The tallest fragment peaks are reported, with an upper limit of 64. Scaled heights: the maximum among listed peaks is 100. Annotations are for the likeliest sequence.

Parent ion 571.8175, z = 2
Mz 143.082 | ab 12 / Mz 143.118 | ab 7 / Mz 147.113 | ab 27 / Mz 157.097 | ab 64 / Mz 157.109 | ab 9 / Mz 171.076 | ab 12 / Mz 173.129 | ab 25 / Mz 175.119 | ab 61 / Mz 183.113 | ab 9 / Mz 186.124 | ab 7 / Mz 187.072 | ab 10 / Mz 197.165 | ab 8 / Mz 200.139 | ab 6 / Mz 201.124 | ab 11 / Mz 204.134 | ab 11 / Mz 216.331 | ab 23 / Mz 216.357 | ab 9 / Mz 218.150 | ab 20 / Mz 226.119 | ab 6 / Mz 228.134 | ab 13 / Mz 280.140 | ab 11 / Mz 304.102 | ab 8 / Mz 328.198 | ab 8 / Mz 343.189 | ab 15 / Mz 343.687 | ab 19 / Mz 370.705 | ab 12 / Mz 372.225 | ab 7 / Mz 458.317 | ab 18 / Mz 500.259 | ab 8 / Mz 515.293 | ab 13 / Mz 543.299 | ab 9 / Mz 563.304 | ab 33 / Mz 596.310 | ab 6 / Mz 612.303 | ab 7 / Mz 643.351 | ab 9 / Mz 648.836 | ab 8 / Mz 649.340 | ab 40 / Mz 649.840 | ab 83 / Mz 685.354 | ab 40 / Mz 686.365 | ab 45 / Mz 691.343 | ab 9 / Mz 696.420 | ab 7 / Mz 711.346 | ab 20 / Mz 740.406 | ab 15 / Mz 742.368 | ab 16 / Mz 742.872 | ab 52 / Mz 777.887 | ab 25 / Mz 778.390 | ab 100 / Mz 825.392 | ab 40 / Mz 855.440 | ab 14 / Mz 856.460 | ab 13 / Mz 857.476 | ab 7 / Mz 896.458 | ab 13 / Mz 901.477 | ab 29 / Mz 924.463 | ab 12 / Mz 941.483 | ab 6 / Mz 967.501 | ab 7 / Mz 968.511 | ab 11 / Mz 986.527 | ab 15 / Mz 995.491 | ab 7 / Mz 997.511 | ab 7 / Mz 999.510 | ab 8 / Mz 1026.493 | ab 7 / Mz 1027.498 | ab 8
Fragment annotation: 175.119 y1 +R | 458.317 y4 +LGL | 986.527 y9 | 855.440 b8 | 968.511 b9 +L | 157.109 y1-H2O | 328.198 y3-NH3 | 563.304 p-NH3²⁺
Candidate: RQAEAELGLR (0.90)
Chemical formula: C47H83N17O16
Intensity explained: 14%
Cleavages seen: 4 of 9
Protein: Plectin (PLEC, A0A3Q1MRS3)
Protein's organism: Bos taurus
Probable second peptide in the scan: RYIYDNVAK/2 at m/z 571.30, with 147.113 y1 | 218.150 y2 | 711.346 b5 | 825.392 b6 | 924.463 b7 | 995.491 b8

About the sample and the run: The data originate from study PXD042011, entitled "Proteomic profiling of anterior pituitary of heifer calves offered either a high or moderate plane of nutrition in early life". The sample is from Bos taurus. The study asks how an enhanced plane of nutrition in early life affects the anterior pituitary proteome of heifer calves. Calves were fed a high or moderate plane of nutrition from 3 to 21 weeks of age. Anterior pituitary tissue was then harvested for label-free proteomics. The sample: material: anterior pituitary; time: 21 weeks of age. Protein cleavage by trypsin. For these measurements the instrument was Q Exactive HF and fragmentation was done by HCD.